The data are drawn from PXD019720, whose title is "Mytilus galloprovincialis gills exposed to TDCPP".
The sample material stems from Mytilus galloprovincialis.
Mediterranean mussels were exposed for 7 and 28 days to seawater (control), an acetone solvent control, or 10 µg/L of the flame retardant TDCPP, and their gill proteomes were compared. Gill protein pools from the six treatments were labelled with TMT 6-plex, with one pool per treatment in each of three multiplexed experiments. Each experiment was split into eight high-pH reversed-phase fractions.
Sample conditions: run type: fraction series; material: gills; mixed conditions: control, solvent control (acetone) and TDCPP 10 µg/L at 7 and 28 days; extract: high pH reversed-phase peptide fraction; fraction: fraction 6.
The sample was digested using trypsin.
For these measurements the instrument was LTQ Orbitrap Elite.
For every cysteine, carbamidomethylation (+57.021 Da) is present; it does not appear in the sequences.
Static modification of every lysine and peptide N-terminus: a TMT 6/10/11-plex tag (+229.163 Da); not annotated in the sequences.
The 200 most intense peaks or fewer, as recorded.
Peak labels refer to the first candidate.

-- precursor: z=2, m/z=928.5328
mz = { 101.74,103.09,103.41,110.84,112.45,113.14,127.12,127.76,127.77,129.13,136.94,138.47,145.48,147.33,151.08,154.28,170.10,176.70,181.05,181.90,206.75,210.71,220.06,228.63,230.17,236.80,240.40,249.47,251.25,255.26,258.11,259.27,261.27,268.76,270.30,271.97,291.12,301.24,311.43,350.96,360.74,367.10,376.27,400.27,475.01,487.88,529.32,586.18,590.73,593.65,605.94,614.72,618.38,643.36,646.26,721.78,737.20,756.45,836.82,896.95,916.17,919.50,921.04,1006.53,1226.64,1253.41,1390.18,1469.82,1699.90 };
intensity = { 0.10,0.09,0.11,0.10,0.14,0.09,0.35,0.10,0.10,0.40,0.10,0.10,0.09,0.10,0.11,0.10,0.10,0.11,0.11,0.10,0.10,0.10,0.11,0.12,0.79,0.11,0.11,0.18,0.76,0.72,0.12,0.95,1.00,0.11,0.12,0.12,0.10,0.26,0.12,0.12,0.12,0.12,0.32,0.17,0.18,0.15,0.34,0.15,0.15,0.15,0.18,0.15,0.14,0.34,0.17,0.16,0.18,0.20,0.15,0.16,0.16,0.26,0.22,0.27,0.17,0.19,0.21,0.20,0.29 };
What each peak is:
376.27 → y1
400.27 → b2
529.32 → b3
643.36 → b4
756.45 → b5
919.50 → b6
1006.53 → b7
301.24 → a1
230.17 → whole tag
127.12 → reporter
129.13 → reporter
Call: VAENLYSFLVDK [almost certain, 99%]
Modifications: only the fixed ones | Chemical formula: C81[13C]8H140N16[15N]2O24 | Error: +0.7 ppm | Bonds covered: 7 of 11 | From protein: Uncharacterized protein (MGAL_10B029697, A0A8B6GZK4) | Location: 283-294 | Precursor neutral mass: 1855.051 Da | Residues the ladder does not order: V1-A2, F8-D11